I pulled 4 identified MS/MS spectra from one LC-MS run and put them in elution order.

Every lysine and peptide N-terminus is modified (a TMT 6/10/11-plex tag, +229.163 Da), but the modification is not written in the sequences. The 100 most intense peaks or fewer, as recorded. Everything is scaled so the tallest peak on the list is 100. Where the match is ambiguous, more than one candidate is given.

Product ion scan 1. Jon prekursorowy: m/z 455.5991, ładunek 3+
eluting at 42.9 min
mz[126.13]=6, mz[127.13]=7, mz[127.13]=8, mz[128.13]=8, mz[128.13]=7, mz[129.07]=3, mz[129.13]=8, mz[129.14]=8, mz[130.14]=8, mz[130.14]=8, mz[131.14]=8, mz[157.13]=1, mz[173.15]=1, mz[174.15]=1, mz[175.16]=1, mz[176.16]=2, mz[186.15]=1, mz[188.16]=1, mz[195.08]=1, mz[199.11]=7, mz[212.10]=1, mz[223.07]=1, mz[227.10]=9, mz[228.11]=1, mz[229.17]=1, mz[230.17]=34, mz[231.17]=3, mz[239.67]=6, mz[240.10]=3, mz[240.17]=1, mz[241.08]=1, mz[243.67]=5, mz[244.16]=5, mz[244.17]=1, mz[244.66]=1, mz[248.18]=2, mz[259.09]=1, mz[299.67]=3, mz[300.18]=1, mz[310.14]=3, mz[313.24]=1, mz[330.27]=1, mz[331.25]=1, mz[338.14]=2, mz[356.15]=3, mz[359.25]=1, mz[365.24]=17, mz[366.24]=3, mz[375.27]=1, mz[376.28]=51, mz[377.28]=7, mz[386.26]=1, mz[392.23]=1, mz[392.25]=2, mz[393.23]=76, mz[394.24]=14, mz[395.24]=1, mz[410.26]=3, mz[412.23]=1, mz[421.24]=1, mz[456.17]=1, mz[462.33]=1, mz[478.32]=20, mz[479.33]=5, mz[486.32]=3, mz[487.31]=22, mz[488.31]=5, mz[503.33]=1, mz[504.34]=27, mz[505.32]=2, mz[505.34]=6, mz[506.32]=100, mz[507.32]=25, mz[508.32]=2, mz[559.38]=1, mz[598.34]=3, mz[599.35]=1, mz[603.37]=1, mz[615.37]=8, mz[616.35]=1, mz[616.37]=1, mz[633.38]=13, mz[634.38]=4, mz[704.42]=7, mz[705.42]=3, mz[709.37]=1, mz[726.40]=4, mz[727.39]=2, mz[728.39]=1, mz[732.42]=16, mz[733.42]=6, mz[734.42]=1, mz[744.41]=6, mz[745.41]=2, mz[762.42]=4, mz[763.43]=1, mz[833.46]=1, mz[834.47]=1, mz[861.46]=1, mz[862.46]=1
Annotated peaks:
- tag reporter, 126.13
- tag reporter, 127.13
- tag reporter, 127.13
- tag reporter, 128.13
- tag reporter, 128.13
- tag reporter, 129.13
- tag reporter, 129.14
- tag reporter, 130.14
- tag reporter, 130.14
- tag reporter, 131.14
- int PE-CO, 199.11
- int PE, 227.10
- int PE isotope, 228.11
- whole tag, 230.17
- whole tag isotope, 231.17
- int EE-H2O, 241.08
- y2-NH3++, 244.16
- y2-NH3++ isotope, 244.66
- int EE, 259.09
- int PEE-H2O, 338.14
- int PEE, 356.15
- y1-NH3, 359.25
- a1, 365.24
- a1 isotope, 366.24
- y1, 376.28
- y1 isotope, 377.28
- b1, 393.23
- b1 isotope, 394.24
- b1 2nd isotope, 395.24
- y5-H2O++, 421.24
- a2, 478.32
- a2 isotope, 479.33
- y2-H2O, 486.32
- y2-NH3, 487.31
- y2-NH3 isotope, 488.31
- y2, 504.34
- y2 isotope, 505.34
- b2, 506.32
- b2 isotope, 507.32
- b2 2nd isotope, 508.32
- b3, 603.37
- y3-H2O, 615.37
- y3-NH3, 616.35
- y3-H2O isotope, 616.37
- y3, 633.38
- y3 isotope, 634.38
- a4, 704.42
- a4 isotope, 705.42
- b4, 732.42
- b4 isotope, 733.42
- b4 2nd isotope, 734.42
- y4-H2O, 744.41
- y4-H2O isotope, 745.41
- y4, 762.42
- y4 isotope, 763.43
- a5, 833.46
- a5 isotope, 834.47
- b5, 861.46
- b5 isotope, 862.46
Best hit: YIPEEQK (firm)
Calculated mass: 1363.7753 Da | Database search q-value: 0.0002 | Protein match: Calpain-A (CalpA, Q11002) | Taxon: Drosophila melanogaster

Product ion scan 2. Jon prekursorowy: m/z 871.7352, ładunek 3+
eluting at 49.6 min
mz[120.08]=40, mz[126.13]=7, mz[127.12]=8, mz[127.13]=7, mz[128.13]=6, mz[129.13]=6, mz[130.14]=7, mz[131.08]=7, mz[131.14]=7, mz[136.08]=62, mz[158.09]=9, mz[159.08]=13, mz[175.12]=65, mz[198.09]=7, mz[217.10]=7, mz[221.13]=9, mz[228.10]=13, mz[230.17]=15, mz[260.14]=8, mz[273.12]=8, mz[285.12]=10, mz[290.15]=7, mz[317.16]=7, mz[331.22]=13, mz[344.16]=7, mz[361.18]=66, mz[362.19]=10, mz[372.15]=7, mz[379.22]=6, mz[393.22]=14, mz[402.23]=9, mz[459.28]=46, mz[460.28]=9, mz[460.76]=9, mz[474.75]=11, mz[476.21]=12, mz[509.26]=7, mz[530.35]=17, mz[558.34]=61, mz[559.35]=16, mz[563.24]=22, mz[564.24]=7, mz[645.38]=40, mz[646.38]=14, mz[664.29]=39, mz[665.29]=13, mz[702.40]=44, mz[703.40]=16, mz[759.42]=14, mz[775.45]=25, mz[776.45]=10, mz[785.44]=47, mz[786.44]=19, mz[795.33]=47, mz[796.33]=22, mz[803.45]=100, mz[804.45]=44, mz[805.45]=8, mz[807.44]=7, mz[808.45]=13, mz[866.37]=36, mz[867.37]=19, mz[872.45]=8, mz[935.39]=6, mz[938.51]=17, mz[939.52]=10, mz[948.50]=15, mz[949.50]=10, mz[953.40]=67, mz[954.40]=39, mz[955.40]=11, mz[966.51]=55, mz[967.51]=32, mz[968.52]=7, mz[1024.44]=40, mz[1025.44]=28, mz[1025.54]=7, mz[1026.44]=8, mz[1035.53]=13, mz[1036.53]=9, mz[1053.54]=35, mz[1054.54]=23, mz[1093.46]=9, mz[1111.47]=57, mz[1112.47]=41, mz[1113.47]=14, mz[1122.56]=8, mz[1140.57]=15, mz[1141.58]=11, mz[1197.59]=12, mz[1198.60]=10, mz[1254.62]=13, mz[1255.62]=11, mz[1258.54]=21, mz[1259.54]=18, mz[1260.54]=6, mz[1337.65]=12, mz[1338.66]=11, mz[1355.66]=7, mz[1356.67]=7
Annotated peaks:
- immonium F, 120.08
- tag reporter, 126.13
- tag reporter, 127.12
- tag reporter, 127.13
- tag reporter, 128.13
- tag reporter, 129.13
- tag reporter, 130.14
- int GT-CO, 131.08
- tag reporter, 131.14
- immonium Y, 136.08
- y1-NH3, 158.09
- int GT, 159.08
- y1, 175.12
- whole tag, 230.17
- y2-NH3, 273.12
- y2, 290.15
- b1, 331.22
- y3-NH3, 344.16
- y3, 361.18
- y3 isotope, 362.19
- b2, 459.28
- b2 isotope, 460.28
- y4, 476.21
- a3, 530.35
- b3, 558.34
- b3 isotope, 559.35
- y5, 563.24
- y5 isotope, 564.24
- b4, 645.38
- b4 isotope, 646.38
- y6, 664.29
- y6 isotope, 665.29
- b5, 702.40
- b5 isotope, 703.40
- a6, 775.45
- a6 isotope, 776.45
- b6-H2O, 785.44
- b6-H2O isotope, 786.44
- y7, 795.33
- y7 isotope, 796.33
- b6, 803.45
- b6 isotope, 804.45
- b6 2nd isotope, 805.45
- y8, 866.37
- y8 isotope, 867.37
- y9-H2O, 935.39
- a7, 938.51
- a7 isotope, 939.52
- b7-H2O, 948.50
- b7-H2O isotope, 949.50
- y9, 953.40
- y9 isotope, 954.40
- y9 2nd isotope, 955.40
- b7, 966.51
- b7 isotope, 967.51
- b7 2nd isotope, 968.52
- y10, 1024.44
- y10 isotope, 1025.44
- a8, 1025.54
- y10 2nd isotope, 1026.44
- b8-H2O, 1035.53
- b8-H2O isotope, 1036.53
- b8, 1053.54
- b8 isotope, 1054.54
- y11-H2O, 1093.46
- y11, 1111.47
- y11 isotope, 1112.47
- y11 2nd isotope, 1113.47
- b9-H2O, 1122.56
- b9, 1140.57
- b9 isotope, 1141.58
- b10, 1197.59
- b10 isotope, 1198.60
- b11, 1254.62
- b11 isotope, 1255.62
- y12, 1258.54
- y12 isotope, 1259.54
- y12 2nd isotope, 1260.54
- b12-H2O, 1337.65
- b12-H2O isotope, 1338.66
- b12, 1355.66
- b12 isotope, 1356.67
Best hit: TQVSGTYSSGGTFSASAMTSDADR (firm)
Calculated mass: 2612.1863 Da | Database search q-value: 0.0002 | Protein match: Pericardine (prc, Q9U617) | Taxon: Drosophila melanogaster

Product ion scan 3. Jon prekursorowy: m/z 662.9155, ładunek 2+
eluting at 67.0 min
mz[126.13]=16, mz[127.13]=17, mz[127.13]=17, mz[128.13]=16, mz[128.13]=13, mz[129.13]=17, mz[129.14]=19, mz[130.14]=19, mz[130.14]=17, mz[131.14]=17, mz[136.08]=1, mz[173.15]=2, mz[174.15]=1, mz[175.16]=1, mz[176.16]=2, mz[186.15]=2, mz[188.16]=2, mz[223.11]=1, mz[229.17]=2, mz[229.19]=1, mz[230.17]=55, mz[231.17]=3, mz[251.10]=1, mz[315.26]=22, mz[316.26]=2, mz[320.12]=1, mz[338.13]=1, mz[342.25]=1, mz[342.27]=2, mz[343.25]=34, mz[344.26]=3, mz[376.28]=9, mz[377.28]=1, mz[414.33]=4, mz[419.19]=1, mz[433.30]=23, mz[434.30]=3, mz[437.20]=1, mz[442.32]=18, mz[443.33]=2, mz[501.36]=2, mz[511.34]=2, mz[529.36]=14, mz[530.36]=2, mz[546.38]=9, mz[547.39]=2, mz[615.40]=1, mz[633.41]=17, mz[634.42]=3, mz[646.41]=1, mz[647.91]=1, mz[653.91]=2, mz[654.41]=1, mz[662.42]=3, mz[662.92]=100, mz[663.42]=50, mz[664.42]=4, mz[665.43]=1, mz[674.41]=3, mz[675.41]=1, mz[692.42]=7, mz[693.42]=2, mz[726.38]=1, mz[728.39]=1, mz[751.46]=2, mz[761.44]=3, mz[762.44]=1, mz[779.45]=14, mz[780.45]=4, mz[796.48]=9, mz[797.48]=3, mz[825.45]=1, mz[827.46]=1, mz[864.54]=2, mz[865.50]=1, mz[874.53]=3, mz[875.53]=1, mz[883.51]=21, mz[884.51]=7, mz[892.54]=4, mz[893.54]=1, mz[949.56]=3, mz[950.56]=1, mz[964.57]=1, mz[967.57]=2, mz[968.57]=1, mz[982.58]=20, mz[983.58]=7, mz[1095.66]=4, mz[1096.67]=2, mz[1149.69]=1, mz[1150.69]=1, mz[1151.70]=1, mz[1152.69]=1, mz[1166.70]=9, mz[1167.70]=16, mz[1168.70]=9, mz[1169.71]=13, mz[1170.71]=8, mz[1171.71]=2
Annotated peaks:
- tag reporter, 126.13
- tag reporter, 127.13
- tag reporter, 127.13
- tag reporter, 128.13
- tag reporter, 128.13
- tag reporter, 129.13
- tag reporter, 129.14
- tag reporter, 130.14
- tag reporter, 130.14
- tag reporter, 131.14
- immonium Y, 136.08
- int SY-CO, 223.11
- whole tag, 230.17
- whole tag isotope, 231.17
- int SY, 251.10
- a1, 315.26
- a1 isotope, 316.26
- int SYS-H2O, 320.12
- int SYS, 338.13
- b1, 343.25
- b1 isotope, 344.26
- y1, 376.28
- y1 isotope, 377.28
- a2, 414.33
- y2, 433.30
- y2 isotope, 434.30
- int VSYS, 437.20
- b2, 442.32
- b2 isotope, 443.33
- a3, 501.36
- b3-H2O, 511.34
- b3, 529.36
- b3 isotope, 530.36
- y3, 546.38
- y3 isotope, 547.39
- y4-H2O, 615.40
- y4, 633.41
- y4 isotope, 634.42
- p-H2O++, 653.91
- p-H2O++ isotope, 654.41
- p++, 662.92
- p++ isotope, 663.42
- a4, 664.42
- a4 isotope, 665.43
- b4-H2O, 674.41
- b4-H2O isotope, 675.41
- b4, 692.42
- b4 isotope, 693.42
- a5, 751.46
- b5-H2O, 761.44
- b5-H2O isotope, 762.44
- b5, 779.45
- b5 isotope, 780.45
- y5, 796.48
- y5 isotope, 797.48
- a6, 864.54
- y6-H2O, 865.50
- b6-H2O, 874.53
- b6-H2O isotope, 875.53
- y6, 883.51
- y6 isotope, 884.51
- b6, 892.54
- b6 isotope, 893.54
- b7, 949.56
- b7 isotope, 950.56
- y7-H2O, 964.57
- y7, 982.58
- y7 isotope, 983.58
Best hit: IVSYSIGK (firm)
Calculated mass: 1323.8168 Da | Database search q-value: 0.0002 | Protein match: F-actin-capping protein subunit alpha (cpa, Q9W2N0) | Taxon: Drosophila melanogaster

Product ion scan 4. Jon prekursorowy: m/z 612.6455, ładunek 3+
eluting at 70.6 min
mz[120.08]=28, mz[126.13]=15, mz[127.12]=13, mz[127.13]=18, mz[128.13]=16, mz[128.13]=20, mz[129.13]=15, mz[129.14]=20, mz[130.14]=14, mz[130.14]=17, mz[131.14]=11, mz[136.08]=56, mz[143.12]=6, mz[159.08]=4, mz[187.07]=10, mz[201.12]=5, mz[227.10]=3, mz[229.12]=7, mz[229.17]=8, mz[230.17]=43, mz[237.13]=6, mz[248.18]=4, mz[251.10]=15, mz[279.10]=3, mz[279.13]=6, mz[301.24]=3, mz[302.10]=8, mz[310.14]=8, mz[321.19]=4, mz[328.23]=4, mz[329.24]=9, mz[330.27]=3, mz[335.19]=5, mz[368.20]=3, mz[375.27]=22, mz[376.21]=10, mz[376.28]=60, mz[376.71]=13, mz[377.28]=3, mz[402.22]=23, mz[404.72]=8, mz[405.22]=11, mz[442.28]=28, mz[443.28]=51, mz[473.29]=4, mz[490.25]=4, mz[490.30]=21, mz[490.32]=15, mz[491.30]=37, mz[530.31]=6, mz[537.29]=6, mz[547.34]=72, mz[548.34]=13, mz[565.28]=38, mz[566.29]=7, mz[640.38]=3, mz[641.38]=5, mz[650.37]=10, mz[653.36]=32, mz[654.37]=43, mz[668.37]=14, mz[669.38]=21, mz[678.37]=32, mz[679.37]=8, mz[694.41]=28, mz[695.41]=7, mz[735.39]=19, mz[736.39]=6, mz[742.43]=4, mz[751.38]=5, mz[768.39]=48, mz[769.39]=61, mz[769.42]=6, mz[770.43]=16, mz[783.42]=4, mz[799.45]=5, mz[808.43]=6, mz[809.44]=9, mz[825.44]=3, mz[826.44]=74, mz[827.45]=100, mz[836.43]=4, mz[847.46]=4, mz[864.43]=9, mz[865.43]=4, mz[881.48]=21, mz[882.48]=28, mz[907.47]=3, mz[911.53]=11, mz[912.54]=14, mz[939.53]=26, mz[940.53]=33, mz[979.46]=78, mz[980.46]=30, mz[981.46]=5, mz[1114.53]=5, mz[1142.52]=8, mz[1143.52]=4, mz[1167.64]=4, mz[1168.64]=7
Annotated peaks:
- immonium F, 120.08
- tag reporter, 126.13
- tag reporter, 127.12
- tag reporter, 127.13
- tag reporter, 128.13
- tag reporter, 128.13
- tag reporter, 129.13
- tag reporter, 129.14
- tag reporter, 130.14
- tag reporter, 130.14
- tag reporter, 131.14
- immonium Y, 136.08
- whole tag, 230.17
- int GED, 302.10
- y1, 376.28
- y1 isotope, 377.28
- b2, 402.22
- y2-NH3, 473.29
- y2, 490.32
- y3-NH3, 530.31
- a3, 537.29
- y3, 547.34
- y3 isotope, 548.34
- b3, 565.28
- b3 isotope, 566.29
- a4, 650.37
- b4, 678.37
- b4 isotope, 679.37
- y4, 694.41
- y4 isotope, 695.41
- b5, 735.39
- b5 isotope, 736.39
- a6, 836.43
- b6, 864.43
- b6 isotope, 865.43
- b7, 979.46
- b7 isotope, 980.46
- b7 2nd isotope, 981.46
- a8, 1114.53
- b8, 1142.52
- b8 isotope, 1143.52
Best hit: GDYIGEDYFGNK (firm)
Calculated mass: 1834.9143 Da | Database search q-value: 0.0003 | Protein match: LD39232p2 (Dmel\CG43346, M9NEW0) | Taxon: Drosophila melanogaster

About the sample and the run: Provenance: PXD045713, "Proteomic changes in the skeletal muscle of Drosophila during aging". The sample is from Drosophila melanogaster. Experimental condition: run type: fraction series; strain: w1118; material: thorax (skeletal muscle), male; mixed conditions: age 1 week and 8 weeks; fraction: 12. The proteins had been digested by trypsin. The instrument in this experiment was Orbitrap Fusion; ions were fragmented by HCD.